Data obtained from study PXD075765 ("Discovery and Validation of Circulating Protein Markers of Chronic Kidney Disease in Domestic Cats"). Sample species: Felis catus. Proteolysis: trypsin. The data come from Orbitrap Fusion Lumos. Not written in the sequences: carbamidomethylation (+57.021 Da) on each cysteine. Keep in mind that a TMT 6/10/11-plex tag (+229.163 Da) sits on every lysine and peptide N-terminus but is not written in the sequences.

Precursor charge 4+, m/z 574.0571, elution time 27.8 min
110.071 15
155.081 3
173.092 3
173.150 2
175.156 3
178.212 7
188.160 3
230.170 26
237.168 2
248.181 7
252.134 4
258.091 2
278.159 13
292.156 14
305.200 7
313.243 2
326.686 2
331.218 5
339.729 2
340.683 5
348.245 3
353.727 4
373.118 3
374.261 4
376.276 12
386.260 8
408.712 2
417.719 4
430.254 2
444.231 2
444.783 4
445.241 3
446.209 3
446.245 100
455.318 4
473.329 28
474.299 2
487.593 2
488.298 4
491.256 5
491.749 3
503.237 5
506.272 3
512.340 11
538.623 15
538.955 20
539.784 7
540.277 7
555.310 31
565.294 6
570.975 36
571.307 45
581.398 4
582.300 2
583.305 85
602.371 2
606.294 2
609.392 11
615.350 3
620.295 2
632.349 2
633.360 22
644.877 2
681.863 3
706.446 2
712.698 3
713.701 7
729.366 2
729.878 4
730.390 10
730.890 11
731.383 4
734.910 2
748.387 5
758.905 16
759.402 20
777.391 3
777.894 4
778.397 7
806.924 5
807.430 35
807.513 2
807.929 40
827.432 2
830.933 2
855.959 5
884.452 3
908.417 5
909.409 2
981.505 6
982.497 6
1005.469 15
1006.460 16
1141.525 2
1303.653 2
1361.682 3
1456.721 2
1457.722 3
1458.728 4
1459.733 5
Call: TDHPPGPKPCDCPK 99%
Molecular formula: C91[13C]12H164N23[15N]3O28S2
Mass error: +1.3 ppm
Explained intensity: 76%
Bond coverage: 13 of 13
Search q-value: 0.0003
Ions assigned: 376.276: y1 +K, 473.329: y2 +P, 237.168: y2++, 633.360: y3 +C, 748.387: y4 +D, 908.417: y5 +C, 1005.469: y6 +P, 503.237: y6++, 681.863: y7++ +K, 730.390: y8++ +P, 758.905: y9++ +G, 506.272: y9+++, 807.430: y10++ +P, 538.623: y10+++, 855.959: y11++ +P, 570.975: y11+++, 331.218: b1 +T, 446.245: b2 +D, 583.305: b3 +H, 292.156: b3++, 340.683: b4++ +P, 417.719: b6++ +PG, 644.877: b8++ +PK, 430.254: b8+++, 830.933: b11++ +PCD, 455.318: y2-H2O, 615.350: y3-H2O, 565.294: b3-H2O, 759.402: b5-H2O, 408.712: b6-H2O++, 555.310: a3, 155.081: int PG, 252.134: int PPG, 258.091: int PC, 373.118: int PCD, 512.340: int GPK, 609.392: int PGPK, 706.446: int PPGPK, 827.432: int PKPCD, 110.071: imm(H), 230.170: intact tag, 538.955: y10+++ M+1, 571.307: y11+++ M+1, 730.890: y8++ M+1, 807.929: y10++ M+1